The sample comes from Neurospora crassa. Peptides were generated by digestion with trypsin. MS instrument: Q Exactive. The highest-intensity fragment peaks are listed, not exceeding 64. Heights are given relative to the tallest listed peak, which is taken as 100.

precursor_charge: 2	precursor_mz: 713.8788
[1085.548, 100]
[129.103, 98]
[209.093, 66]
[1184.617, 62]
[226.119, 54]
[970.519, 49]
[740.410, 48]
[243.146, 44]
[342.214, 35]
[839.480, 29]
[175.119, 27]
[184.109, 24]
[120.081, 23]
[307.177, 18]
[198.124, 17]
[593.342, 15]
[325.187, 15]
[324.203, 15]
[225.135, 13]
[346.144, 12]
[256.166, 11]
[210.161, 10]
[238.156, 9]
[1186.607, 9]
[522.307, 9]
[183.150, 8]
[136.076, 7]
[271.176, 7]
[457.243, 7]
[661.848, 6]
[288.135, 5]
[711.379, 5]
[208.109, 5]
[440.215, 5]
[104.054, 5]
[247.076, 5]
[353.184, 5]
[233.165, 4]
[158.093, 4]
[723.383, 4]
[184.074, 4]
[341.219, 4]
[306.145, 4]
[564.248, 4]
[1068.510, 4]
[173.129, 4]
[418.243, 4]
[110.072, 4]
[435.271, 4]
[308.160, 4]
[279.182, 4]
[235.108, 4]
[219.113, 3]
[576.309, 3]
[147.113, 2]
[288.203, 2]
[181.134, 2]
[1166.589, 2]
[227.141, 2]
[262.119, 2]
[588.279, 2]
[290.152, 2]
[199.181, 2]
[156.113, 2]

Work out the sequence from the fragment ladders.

Converting the precursor at m/z 713.8788 (2+) to neutral mass gives 1425.743 Da.

y ions, from the C-terminus, starting at water plus a proton (19.018):
y1 175.119: +156.101 = R
y2 288.203: +113.084 = L/I
y3 435.271: +147.068 = F
y4 522.307: +87.036 = S
y5 593.342: +71.035 = A
y6 740.410: +147.068 = F
y7 839.480: +99.070 = V
y8 970.519: +131.039 = M
y9 1085.548: +115.029 = D
y10 1184.617: +99.069 = V
How far from the last y ion to MH+? 242.13 = a gap (could be E + L/I, or K + N, in either order)

b ions, from the N-terminus, starting at a proton (1.007):
b2 243.146: +242.139 = a gap (could be E + L/I, or K + N, in either order)
b3 342.214: +99.068 = V
b4 457.243: +115.029 = D
b5 588.279: +131.036 = M

From these steps alone: <242.139>VDMVFASFLR. L is written for L/I.

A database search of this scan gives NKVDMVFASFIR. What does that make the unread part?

The gap of 242.139 is NK, calculated 242.138.
The peptide's calculated mass is 1425.744 Da.

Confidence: 99%
Ions assigned:
| m/z | ion |
|---|---|
| 104.054 | imm M |
| 120.081 | imm F |
| 158.093 | y1-17 |
| 175.119 | y1 |
| 219.113 | internal FA |
| 225.135 | b2-18 |
| 226.119 | b2-17 |
| 235.108 | internal SF |
| 243.146 | b2 |
| 247.076 | internal DM |
| 271.176 | y2-17 |
| 288.135 | internal FAS-18 |
| 288.203 | y2 |
| 306.145 | internal FAS |
| 324.203 | b3-18 |
| 325.187 | b3-17 |
| 342.214 | b3 |
| 346.144 | internal VDM |
| 418.243 | y3-17 |
| 435.271 | y3 |
| 440.215 | b4-17 |
| 457.243 | b4 |
| 522.307 | y4 |
| 576.309 | y5-17 |
| 588.279 | b5 |
| 593.342 | y5 |
| 723.383 | y6-17 |
| 740.410 | y6 |
| 839.480 | y7 |
| 970.519 | y8 |
| 1068.510 | y9-17 |
| 1085.548 | y9 |
| 1184.617 | y10 |